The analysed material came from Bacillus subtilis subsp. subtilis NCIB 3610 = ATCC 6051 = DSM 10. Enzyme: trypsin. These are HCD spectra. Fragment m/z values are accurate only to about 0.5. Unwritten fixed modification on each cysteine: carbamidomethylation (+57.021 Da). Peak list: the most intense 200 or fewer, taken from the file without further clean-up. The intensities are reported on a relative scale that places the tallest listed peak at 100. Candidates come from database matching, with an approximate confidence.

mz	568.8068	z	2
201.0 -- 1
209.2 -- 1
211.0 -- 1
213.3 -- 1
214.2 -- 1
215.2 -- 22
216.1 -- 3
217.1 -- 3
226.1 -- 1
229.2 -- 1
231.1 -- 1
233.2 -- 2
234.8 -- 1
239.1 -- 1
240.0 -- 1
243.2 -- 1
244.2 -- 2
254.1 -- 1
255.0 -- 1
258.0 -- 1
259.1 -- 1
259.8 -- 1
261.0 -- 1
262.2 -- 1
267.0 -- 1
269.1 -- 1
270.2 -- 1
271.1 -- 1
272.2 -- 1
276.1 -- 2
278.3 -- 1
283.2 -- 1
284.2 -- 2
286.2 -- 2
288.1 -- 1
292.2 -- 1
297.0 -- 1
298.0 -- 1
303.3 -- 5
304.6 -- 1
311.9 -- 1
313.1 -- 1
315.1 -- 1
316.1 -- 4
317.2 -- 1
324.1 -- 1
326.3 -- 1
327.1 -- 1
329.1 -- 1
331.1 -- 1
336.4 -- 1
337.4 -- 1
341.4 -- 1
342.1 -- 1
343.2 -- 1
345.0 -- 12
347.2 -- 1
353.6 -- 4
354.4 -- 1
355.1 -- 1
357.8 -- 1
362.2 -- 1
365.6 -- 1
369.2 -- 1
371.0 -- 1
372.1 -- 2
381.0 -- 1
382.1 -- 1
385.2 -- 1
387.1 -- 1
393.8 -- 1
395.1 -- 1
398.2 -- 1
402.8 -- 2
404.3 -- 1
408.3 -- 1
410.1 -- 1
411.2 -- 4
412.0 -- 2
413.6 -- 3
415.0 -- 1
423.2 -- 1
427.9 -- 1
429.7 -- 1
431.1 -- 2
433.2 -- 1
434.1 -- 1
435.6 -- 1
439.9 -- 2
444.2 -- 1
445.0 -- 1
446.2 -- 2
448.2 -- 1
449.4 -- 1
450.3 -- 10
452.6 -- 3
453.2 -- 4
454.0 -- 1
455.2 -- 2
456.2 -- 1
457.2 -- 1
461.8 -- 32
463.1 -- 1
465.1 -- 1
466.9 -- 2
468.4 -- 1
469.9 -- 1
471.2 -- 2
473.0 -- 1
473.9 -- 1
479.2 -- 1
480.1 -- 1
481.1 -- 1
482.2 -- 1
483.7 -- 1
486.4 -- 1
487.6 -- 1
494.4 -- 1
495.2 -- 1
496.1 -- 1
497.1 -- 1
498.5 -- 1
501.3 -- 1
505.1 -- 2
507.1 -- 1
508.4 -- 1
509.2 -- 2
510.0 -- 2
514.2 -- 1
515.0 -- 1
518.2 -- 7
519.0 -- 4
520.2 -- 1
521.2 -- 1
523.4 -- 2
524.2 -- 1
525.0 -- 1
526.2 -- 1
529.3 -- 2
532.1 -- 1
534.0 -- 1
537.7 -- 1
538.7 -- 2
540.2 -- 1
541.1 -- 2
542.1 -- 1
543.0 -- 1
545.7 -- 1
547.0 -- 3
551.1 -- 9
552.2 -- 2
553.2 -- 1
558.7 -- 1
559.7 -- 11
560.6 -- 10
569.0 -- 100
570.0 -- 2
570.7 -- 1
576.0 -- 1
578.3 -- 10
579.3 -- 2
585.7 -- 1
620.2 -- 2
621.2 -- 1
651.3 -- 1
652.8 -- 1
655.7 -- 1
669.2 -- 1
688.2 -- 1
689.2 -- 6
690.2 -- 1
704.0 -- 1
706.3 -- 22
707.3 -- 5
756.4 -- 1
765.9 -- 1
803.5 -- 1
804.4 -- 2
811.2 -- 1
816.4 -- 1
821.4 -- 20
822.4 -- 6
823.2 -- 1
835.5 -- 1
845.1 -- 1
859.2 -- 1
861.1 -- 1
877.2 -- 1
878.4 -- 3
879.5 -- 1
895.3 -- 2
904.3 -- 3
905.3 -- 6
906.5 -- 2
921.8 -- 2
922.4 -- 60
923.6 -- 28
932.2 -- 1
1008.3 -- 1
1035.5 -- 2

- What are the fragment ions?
  303.3 y2+
450.3 y3+
578.3 y4+
706.3 y5+
821.4 y6+
922.4 y7+
461.8 y7++
1035.5 y8+
518.2 y8++
215.2 b2+
316.1 b3+
431.1 b4+
286.2 y2-NH3+
433.2 y3-NH3+
689.2 y5-NH3+
804.4 y6-NH3+
905.3 y7-NH3+
298.0 b3-H2O+
541.1 b5-H2O+
288.1 a3+
559.7 prec-H2O++
579.3 y4+ M+1
690.2 y5-NH3+ M+1
707.3 y5+ M+1
822.4 y6+ M+1
906.5 y7-NH3+ M+1
923.6 y7+ M+1

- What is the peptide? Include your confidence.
  TLTDQQFKR
Confidence: 99%

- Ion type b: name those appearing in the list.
  b2, b3 and b4.

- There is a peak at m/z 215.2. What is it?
  Peak at m/z 215.2, assigned b2+: the first 2 residues (TL), charge 1+.

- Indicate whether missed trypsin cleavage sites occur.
  1, located after K8.